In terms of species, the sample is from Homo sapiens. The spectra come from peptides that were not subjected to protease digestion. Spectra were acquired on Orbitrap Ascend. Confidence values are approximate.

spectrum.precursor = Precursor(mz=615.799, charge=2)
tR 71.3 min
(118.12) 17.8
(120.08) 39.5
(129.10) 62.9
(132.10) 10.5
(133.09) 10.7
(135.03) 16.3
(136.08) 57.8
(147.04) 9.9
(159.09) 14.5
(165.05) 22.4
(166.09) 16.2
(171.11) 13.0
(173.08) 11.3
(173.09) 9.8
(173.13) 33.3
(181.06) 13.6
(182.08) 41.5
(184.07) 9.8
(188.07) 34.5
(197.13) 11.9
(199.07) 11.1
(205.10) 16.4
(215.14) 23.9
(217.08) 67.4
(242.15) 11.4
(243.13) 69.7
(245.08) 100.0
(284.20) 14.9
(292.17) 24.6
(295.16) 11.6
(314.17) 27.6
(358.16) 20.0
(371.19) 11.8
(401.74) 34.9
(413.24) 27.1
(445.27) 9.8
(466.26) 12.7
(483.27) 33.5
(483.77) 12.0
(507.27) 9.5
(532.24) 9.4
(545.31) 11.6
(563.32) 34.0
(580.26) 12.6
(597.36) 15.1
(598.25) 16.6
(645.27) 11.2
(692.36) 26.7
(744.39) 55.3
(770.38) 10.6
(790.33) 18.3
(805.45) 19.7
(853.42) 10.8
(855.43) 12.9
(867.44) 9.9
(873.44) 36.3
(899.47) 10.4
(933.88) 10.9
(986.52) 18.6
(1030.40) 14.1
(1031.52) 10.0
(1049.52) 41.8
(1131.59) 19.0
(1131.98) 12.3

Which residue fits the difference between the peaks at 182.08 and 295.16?
Observed difference: 113.08. Matching residue: leucine or isoleucine (L/I). Residue mass: 113.08.

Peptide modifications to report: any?
The answer is no.

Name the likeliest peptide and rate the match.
{"DELEGTYKIY": "99%"}

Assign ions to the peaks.
182.08 is y1 +Y, 295.16 is y2 +I, 744.39 is y6, 873.44 is y7 +E, 986.52 is y8 +L, 245.08 is b2 +DE, 358.16 is b3 +L, 645.27 is b6 +EGT, 1049.52 is b9 +YKI, 855.43 is y7-H2O, 790.33 is b7-H2O, 217.08 is a2, 136.08 is immonium Y

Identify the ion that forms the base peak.
m/z 245.08 is b2: the first 2 residues (DE), charge 1+.

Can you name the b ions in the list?
b2, b3, b6 and b9.

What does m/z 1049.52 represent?
Ion b9 is the peak at m/z 1049.52: the first 9 residues (DELEGTYKI), charge 1+.